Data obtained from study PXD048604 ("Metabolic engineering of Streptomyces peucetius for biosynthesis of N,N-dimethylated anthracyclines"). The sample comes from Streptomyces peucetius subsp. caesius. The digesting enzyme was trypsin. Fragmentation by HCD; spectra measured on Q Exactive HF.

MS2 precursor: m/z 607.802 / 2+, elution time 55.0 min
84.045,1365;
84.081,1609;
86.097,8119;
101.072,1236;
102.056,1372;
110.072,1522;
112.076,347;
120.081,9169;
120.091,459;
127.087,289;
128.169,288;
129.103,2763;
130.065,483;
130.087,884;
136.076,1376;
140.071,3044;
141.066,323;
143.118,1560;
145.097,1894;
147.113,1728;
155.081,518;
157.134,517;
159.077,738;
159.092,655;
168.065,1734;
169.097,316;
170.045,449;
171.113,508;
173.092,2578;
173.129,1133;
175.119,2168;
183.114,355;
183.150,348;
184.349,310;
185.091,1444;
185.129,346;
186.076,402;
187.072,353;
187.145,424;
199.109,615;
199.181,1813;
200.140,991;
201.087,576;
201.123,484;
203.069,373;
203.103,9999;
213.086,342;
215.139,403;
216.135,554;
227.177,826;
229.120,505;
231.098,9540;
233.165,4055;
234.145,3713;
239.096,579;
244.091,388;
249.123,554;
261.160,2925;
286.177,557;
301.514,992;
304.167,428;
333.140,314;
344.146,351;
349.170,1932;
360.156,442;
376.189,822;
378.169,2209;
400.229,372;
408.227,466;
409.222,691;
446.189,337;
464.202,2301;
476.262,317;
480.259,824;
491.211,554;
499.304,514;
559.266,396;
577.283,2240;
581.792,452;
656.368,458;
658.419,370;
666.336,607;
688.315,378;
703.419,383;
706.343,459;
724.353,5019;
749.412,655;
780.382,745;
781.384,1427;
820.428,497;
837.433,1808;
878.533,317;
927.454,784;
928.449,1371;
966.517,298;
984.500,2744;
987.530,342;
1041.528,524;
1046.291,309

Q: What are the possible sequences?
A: TEFLFLDDSK
Reliability: high, 99%

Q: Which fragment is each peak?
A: 84.045 = Imm-E-H2O | 84.081 = Imm-K-NH3 | 86.097 = Imm-L/I | 102.056 = Imm-E | 120.081 = Imm-F | 129.103 = y1-H2O | 130.087 = y1-NH3 | 147.113 = y1 | 201.123 = int LD-CO | 203.103 = a2 | 213.086 = b2-H2O | 216.135 = y2-H2O | 229.120 = int LD | 231.098 = b2 | 233.165 = int FL-CO | 234.145 = y2 | 261.160 = int FL | 344.146 = int LDD | 349.170 = y3 | 360.156 = b3-H2O | 376.189 = int FLD | 378.169 = b3 | 408.227 = int FLF | 446.189 = y4-H2O | 464.202 = y4 | 491.211 = int FLDD | 559.266 = y5-H2O | 577.283 = y5 | 706.343 = y6-H2O | 724.353 = y6 | 837.433 = y7 | 984.500 = y8

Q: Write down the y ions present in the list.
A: y1, y2, y3, y4, y5, y6, y7 and y8.

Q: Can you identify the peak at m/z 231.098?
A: Peak at m/z 231.098, assigned b2: the first 2 residues (TE), charge 1+.

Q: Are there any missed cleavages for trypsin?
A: The peptide contains none.

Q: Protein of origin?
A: Phosphoenolpyruvate-protein phosphotransferase (ptsP, A0ABY6I2E0), residues 289 to 298.